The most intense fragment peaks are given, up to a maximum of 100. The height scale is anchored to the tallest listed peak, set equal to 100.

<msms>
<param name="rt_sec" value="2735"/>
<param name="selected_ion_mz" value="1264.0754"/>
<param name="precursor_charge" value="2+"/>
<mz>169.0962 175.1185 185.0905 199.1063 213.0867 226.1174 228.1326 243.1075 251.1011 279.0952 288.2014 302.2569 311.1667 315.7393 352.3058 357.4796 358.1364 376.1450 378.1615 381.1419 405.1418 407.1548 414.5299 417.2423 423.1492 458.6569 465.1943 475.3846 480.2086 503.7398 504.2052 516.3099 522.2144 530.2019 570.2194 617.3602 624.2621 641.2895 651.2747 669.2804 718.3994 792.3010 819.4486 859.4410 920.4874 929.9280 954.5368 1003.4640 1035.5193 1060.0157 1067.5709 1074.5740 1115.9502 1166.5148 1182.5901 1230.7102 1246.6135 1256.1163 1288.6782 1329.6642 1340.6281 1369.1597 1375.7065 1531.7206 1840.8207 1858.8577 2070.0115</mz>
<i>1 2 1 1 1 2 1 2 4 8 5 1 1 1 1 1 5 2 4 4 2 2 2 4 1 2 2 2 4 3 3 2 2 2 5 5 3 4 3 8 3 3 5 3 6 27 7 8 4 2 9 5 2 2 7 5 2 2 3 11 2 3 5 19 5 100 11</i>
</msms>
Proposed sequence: DYVSGFPTESDFDFTTTTVELR - 0.99
Calculated monoisotopic mass: 2526.1438 Da
Share of listed intensity explained: 69%
Bond coverage: 17 of 21
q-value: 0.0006
Measured neutral mass: 2526.136 Da
Order not shown by the fragments: D1-Y2, P7-E9, S10-D11
Annotated peaks: 1858.8577 [y16] | 929.9280 [y16 2+] | 1531.7206 [y13] | 1329.6642 [y11] | 1067.5709 [y9] | 279.0952 [b2] | 1003.4640 [y17 2+] | 669.2804 [b6] | 1182.5901 [y10] | 920.4874 [y8] | 1840.8207 [y16-H2O] | 617.3602 [y5] | 819.4486 [y7] | 288.2014 [y2] | 378.1615 [b3] | 641.2895 [a6] | 251.1011 [a2] | 417.2423 [y3] | 504.2052 [b5-H2O] | 651.2747 [b6-H2O] | 718.3994 [y6] | 465.1943 [b4] | 522.2144 [b5] | 530.2019 [internal PTESD] | 516.3099 [y4] | 175.1185 [y1] | 199.1063 [internal PT]

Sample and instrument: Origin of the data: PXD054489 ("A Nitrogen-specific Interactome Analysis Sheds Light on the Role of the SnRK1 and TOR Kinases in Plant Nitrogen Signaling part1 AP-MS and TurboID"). organism=Arabidopsis thaliana. The study maps nitrogen-dependent interactomes of the SnRK1 and TOR kinase complexes in Arabidopsis PSB-D cell suspension cultures. Bait fusions were analysed by GSrhino affinity purification or TurboID proximity labeling, in triplicate, under 48 h nitrogen starvation or after 1 mM KNO3 repletion (15 min or 1 h), with wild-type or GFP-TurboID negative controls. Sample details: strain: PSB-D cell culture; material: cell suspension culture cells. The protease here was trypsin. Mass spectrometer used: Q Exactive.